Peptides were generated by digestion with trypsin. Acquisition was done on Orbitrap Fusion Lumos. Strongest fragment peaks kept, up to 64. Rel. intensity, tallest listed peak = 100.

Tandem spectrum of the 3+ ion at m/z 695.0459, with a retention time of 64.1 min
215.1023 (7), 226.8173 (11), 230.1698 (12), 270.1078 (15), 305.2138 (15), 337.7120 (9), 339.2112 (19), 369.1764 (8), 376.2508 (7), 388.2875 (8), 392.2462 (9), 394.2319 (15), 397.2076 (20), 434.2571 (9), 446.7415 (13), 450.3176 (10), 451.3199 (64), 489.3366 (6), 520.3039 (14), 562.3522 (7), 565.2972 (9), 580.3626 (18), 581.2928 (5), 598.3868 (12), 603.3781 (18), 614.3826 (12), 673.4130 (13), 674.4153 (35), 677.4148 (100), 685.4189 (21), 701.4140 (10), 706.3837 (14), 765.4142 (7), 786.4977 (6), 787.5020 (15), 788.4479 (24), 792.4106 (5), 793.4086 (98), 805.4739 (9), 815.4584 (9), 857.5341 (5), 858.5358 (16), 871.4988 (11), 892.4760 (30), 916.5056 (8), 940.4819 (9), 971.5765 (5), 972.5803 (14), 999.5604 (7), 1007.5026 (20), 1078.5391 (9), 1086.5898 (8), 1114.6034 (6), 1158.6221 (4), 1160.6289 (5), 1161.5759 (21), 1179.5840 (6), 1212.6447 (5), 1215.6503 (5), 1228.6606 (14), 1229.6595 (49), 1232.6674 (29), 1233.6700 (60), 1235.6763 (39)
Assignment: [TMTpro]-EMEVVDATVQPEK[TMTpro]
Est. probability: 99%
Other contenders: -
Formula: C78[13C]14H153N17[15N]4O30S
Precursor mass error: -0.3 ppm
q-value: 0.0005
Order not shown by the fragments: E3-V4
Peaks accounted for: 215.1023: internal-VD | 305.2138: intact tag | 339.2112: y_3 2+ | 394.2319: y_4-H2O 2+ | 434.2571: b_1 | 451.3199: y_1 | 562.3522: y_2-H2O | 565.2972: b_2 | 580.3626: y_2 | 677.4148: y_3 | 765.4142: a_4 | 788.4479: y_4-NH3 | 793.4086: b_4 | 805.4739: y_4 | 892.4760: b_5 | 1007.5026: b_6 | 1078.5391: b_7 | 1161.5759: b_8-H2O | 1179.5840: b_8